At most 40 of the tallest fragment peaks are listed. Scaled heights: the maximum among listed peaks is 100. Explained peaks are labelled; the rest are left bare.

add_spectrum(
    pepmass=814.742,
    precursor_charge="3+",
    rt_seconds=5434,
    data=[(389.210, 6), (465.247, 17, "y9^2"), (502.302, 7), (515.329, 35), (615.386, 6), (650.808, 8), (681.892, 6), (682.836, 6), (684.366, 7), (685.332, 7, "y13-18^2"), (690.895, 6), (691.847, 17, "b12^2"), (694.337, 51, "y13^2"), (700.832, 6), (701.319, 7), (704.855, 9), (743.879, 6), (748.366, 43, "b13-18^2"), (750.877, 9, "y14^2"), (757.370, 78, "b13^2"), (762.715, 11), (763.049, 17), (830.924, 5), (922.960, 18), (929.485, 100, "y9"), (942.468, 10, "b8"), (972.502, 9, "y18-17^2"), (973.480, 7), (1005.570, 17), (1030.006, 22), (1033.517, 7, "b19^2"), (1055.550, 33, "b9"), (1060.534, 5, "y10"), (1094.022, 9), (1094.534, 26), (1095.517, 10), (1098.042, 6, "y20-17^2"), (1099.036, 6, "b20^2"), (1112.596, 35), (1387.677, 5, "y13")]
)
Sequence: TENHSFILLPETMPDGALVMAR (90%)
Modifications: none
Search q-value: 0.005

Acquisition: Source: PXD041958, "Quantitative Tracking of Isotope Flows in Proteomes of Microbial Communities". Sample conditions: organism: acid mine drainage microbial community; material: biofilm; time: time point 0; setting: laboratory bioreactor, 40 °C, aerobic. Digestion enzyme: trypsin. Setup: LTQ Orbitrap Velos, CID.